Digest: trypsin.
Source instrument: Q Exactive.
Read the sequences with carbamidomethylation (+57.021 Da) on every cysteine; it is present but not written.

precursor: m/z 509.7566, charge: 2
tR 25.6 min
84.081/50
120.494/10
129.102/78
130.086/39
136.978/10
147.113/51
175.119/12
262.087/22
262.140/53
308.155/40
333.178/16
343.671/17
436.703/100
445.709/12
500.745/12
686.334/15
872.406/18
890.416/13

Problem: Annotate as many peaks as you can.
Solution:
- 147.113: y_1 +K
- 262.140: y_2 +D
- 333.178: y_3 +A
- 308.155: b_5++
- 686.334: b_6 +A
- 343.671: b_6++
- 872.406: b_8 +AD
- 436.703: b_8++
- 129.102: y_1-H2O
- 130.086: y_1-NH3
- 500.745: parent-H2O++
- 84.081: imm K-NH3

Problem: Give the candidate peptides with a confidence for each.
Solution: TYRGHAADK
Estimated probability: 0.98
Other possibilities: none found

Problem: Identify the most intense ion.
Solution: The peak at m/z 436.703 is the ion b_8++, which here means the first 8 residues (TYRGHAAD), charge 2+.

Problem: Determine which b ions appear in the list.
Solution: b5, b6 and b8.

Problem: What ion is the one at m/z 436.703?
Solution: Peak m/z 436.703 -> b_8++: the first 8 residues (TYRGHAAD), charge 2+.